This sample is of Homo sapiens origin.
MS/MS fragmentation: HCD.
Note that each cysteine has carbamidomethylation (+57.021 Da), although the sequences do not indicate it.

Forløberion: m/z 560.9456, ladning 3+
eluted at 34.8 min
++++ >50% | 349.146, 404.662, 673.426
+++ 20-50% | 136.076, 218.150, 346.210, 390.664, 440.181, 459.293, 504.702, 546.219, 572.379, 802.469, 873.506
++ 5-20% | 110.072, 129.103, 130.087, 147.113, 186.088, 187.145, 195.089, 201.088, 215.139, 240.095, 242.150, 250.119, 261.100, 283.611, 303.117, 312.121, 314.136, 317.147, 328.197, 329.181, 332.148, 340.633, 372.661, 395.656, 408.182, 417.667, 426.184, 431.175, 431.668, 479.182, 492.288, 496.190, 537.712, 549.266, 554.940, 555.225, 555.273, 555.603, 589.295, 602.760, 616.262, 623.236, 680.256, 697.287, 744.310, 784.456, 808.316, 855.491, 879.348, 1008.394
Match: HGHM[Oxidation]SGGQAETLLQAK [99%]
PTMs: oxidation on M4
Molecular formula: C69H113N23O24S
Calculated monoisotopic mass: 1679.8050 Da
Precursor mass error: +6.0 ppm
Share of listed intensity explained: 80%
Bonds covered: 14 of 15
Protein match: Tyrosine-protein phosphatase non-receptor type 6 (PTPN6, P29350)
Protein positions: 112-127
Taxon: Homo sapiens
Observed mass: 1679.815 Da
Residues the ladder does not order: H1-G2
Assigned peaks:
* 110.072 = imm H
* 129.103 = y1-H2O
* 130.087 = y1-NH3
* 147.113 = y1
* 186.088 = int GQ
* 187.145 = int TL-CO
* 195.089 = b2
* 201.088 = int AE
* 215.139 = int TL
* 218.150 = y2
* 240.095 = b4^2+
* 242.150 = int LQ
* 283.611 = b5^2+
* 303.117 = b6-H2O^2+
* 312.121 = b6^2+
* 314.136 = b3-H2O
* 328.197 = y3-H2O
* 329.181 = y3-NH3
* 332.148 = b3
* 340.633 = b7^2+
* 346.210 = y3
* 395.656 = b8-H2O^2+
* 404.662 = b8^2+
* 431.175 = b9-H2O^2+
* 431.668 = b9-NH3^2+
* 440.181 = b9^2+
* 459.293 = y4
* 479.182 = b4
* 496.190 = b10-NH3^2+
* 504.702 = b10^2+
* 546.219 = b11-H2O^2+
* 554.940 = prec-H2O^3+
* 555.225 = b11^2+
* 555.273 = prec-NH3^3+
* 555.603 = prec-NH3^3+ iso1
* 572.379 = y5
* 602.760 = b12-H2O^2+
* 616.262 = b7-CH4SO
* 623.236 = b6
* 673.426 = y6
* 680.256 = b7
* 784.456 = y7-H2O
* 802.469 = y7
* 808.316 = b8
* 855.491 = y8-H2O
* 873.506 = y8
* 879.348 = b9
* 1008.394 = b10